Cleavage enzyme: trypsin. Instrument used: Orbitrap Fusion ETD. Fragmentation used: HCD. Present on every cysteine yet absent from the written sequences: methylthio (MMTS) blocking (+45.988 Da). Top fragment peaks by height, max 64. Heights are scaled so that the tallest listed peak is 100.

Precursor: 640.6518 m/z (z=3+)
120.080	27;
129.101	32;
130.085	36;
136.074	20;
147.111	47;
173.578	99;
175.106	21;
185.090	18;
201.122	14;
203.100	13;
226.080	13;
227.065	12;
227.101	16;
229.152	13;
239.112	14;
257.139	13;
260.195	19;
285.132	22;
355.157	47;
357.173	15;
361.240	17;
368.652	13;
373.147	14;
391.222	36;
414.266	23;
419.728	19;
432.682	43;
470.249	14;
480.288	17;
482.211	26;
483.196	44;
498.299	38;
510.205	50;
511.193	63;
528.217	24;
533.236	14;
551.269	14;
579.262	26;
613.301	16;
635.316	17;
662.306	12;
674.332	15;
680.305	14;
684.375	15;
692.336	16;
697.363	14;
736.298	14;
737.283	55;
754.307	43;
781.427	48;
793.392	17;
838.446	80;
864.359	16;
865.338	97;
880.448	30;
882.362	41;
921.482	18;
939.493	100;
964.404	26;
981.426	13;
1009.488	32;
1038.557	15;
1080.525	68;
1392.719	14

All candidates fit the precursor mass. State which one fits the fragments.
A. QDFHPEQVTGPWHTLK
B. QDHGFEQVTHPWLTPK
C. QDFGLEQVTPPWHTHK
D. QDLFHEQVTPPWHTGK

QDFHPEQVTGPWHTLK (A). b and y ions matched in the spectrum: 17 for A, 1 for B, 1 for C and 2 for D.

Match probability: 0.99
Peak annotations:
| m/z | ion |
|---|---|
| 147.111 | y1+ |
| 260.195 | y2+ |
| 361.240 | y3+ |
| 498.299 | y4+ |
| 684.375 | y5+ |
| 781.427 | y6+ |
| 391.222 | y6++ |
| 838.446 | y7+ |
| 419.728 | y7++ |
| 939.493 | y8+ |
| 470.249 | y8++ |
| 1038.557 | y9+ |
| 1392.719 | y12+ |
| 528.217 | b4+ |
| 754.307 | b6+ |
| 882.362 | b7+ |
| 981.426 | b8+ |
| 129.101 | y1-H2O+ |
| 130.085 | y1-NH3+ |
| 480.288 | y4-H2O+ |
| 921.482 | y8-H2O+ |
| 226.080 | b2-H2O+ |
| 227.065 | b2-NH3+ |
| 373.147 | b3-H2O+ |
| 510.205 | b4-H2O+ |
| 511.193 | b4-NH3+ |
| 736.298 | b6-H2O+ |
| 737.283 | b6-NH3+ |
| 368.652 | b6-H2O++ |
| 864.359 | b7-H2O+ |
| 865.338 | b7-NH3+ |
| 432.682 | b7-H2O++ |
| 964.404 | b8-NH3+ |
| 482.211 | b8-H2O++ |
| 533.236 | b9-NH3++ |
| 201.122 | VT internal |
| 227.101 | PE internal |
| 239.112 | HT internal |
| 257.139 | FH-CO internal |
| 285.132 | FH internal |
| 355.157 | PEQ internal |
| 357.173 | EQV internal |
| 120.080 | imm(F) |